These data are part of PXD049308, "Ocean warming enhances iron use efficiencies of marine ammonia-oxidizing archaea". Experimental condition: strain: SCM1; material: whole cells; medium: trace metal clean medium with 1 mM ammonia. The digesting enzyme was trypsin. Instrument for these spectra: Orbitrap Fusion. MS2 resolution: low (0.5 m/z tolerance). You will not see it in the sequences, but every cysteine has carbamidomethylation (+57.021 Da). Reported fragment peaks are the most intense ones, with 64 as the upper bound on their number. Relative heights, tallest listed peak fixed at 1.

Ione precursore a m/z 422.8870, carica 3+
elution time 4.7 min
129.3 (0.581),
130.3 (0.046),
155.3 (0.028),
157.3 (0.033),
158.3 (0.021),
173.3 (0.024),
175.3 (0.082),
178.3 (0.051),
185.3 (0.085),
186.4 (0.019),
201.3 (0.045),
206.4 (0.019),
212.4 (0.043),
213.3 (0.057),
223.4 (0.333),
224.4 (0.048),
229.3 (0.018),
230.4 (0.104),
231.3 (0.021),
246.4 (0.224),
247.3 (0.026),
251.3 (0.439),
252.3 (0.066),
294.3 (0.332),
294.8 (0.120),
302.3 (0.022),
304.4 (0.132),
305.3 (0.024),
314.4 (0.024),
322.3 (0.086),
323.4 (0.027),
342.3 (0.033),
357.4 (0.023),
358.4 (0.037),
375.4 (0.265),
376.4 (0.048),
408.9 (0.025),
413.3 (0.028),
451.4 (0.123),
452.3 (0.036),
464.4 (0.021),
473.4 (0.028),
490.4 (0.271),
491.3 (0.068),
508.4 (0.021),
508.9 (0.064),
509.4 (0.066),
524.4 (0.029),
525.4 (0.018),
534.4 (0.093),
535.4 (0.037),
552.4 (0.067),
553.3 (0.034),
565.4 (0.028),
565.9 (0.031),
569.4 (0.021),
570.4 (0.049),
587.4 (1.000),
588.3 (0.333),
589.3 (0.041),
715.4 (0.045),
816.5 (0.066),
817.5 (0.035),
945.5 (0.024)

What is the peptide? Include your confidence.
1. HLAETKPDEAR [near certain, 99%]

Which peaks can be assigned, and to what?
175.3 [y1]; 246.4 [y2]; 375.4 [y3]; 490.4 [y4]; 587.4 [y5]; 715.4 [y6]; 816.5 [y7]; 408.9 [y7(2+)]; 945.5 [y8]; 508.9 [y9(2+)]; 565.4 [y10(2+)]; 251.3 [b2]; 322.3 [b3]; 451.4 [b4]; 552.4 [b5]; 357.4 [y3-H2O]; 569.4 [y5-H2O]; 304.4 [b3-H2O]; 534.4 [b5-H2O]; 223.4 [a2]; 294.3 [a3 or y5(2+)]; 376.4 [y3 isotope]; 452.3 [b4 isotope]; 491.3 [y4 isotope]; 535.4 [b5-H2O isotope]; 588.3 [y5 isotope]; 817.5 [y7 isotope]

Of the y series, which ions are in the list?
y1, y2, y3, y4, y5, y6, y7, y8, y9 and y10.

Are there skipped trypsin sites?
Missed cleavages: none.